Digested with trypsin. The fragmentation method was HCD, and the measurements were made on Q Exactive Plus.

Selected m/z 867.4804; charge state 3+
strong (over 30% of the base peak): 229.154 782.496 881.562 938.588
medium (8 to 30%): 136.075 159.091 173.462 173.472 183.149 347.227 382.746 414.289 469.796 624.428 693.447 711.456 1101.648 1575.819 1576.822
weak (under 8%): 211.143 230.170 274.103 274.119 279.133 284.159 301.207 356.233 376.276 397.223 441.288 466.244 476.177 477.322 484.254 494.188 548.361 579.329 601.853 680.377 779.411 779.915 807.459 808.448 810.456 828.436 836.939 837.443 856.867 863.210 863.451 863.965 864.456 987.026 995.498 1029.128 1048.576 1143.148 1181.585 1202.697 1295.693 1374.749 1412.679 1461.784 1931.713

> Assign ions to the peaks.
136.08 imm(Y) | 159.09 imm(W) | 211.14 y2-H2O | 229.15 y2 | 230.17 tag ion | 274.10 TGD internal | 274.12 WS internal | 301.21 b1 | 397.22 PLW internal | 414.29 b2 | 484.25 PLWS internal | 624.43 b4 | 693.45 b5-H2O | 711.46 b5 | 782.50 b6 | 881.56 b7 | 938.59 b8 | 1101.65 b9 | 1202.70 b10 | 1374.75 b12 | 1461.78 b13 | 1575.82 b14 | 1576.82 b14 iso1

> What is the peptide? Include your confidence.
{"[+229.1629]-AIPLSAVGYTGDSNPLWSITVPL": "90%"}

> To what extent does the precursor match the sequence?
Error +3.6 ppm vs. calculated m/z 867.4773.

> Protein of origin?
Glucoamylase (CTHT_0002240, G0RZA2, Chaetomium thermophilum), residues 598 to 620.